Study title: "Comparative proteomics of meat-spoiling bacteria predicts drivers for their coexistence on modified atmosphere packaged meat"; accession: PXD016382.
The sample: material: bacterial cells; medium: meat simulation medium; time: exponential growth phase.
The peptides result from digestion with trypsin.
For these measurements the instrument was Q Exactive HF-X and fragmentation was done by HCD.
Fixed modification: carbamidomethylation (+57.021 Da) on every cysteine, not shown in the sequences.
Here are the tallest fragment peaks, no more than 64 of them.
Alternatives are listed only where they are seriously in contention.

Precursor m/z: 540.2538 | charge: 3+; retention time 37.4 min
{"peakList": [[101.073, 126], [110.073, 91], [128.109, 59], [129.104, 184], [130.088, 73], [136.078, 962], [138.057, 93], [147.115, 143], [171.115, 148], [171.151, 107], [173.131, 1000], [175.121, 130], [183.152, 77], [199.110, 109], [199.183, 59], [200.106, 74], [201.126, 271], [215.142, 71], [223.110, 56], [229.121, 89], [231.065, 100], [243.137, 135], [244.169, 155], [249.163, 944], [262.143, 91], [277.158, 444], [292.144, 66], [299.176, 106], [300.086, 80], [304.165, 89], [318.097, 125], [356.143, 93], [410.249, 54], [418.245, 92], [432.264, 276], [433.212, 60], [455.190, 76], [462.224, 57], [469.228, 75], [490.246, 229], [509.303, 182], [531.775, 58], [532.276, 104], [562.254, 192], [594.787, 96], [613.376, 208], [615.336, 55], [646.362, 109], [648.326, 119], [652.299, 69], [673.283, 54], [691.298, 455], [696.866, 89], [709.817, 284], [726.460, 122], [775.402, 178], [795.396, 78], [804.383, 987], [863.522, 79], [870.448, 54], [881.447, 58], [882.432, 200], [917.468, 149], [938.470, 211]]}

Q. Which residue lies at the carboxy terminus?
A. K = lysine.

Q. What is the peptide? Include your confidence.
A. TVDDSYYELDRDK
Match probability: 0.99

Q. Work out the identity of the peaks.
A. [(173.13, "a2"), (136.08, "Y immonium"), (709.82, "y11++"), (201.13, "b2"), (938.47, "y7"), (129.10, "y1-H2O"), (775.40, "y6"), (147.12, "y1"), (318.10, "internal DDS"), (646.36, "y5"), (594.79, "y9++"), (418.25, "y3"), (262.14, "y2"), (300.09, "internal DDS-H2O"), (130.09, "y1-NH3"), (652.30, "y10++")]
Apparently also in the isolation window: TPSFSVAEDK, 2+, precursor 540.77. Ions: b2 199.11, b4 433.21, y4 462.22, y6 648.33, y7 795.40, y8 882.43